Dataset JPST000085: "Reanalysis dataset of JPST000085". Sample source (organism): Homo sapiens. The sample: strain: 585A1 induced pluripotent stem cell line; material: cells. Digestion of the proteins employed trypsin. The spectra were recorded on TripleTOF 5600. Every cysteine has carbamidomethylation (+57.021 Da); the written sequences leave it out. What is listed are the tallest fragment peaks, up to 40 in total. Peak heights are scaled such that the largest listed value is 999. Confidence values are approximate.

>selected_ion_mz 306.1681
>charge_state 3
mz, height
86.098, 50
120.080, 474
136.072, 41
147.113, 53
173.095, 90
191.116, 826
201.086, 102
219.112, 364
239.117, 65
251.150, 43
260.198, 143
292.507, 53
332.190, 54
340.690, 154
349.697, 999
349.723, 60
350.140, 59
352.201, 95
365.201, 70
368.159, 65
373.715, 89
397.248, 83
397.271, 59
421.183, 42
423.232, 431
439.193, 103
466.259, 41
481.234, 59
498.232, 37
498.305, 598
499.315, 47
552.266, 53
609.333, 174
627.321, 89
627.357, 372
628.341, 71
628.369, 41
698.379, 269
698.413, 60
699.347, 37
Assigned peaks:
349.697 → y6 2+
191.116 → a2
498.305 → y4
120.080 → immonium F
423.232 → y7 2+
627.357 → y5
219.112 → b2
698.379 → y6
609.333 → y5-H2O
340.690 → y6-H2O 2+
260.198 → y2
439.193 → int AETH
201.086 → int AE
352.201 → int THI
239.117 → int TH
368.159 → int ETH
147.113 → y1
86.098 → immonium L/I
251.150 → int HI
Peptide candidates: {"AFAETHIK": "99%"}
Molecular formula: C42H65N11O12; Mass error: +1.1 ppm; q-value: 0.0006; Taxon: Homo sapiens; Order not shown by the fragments: T5-H6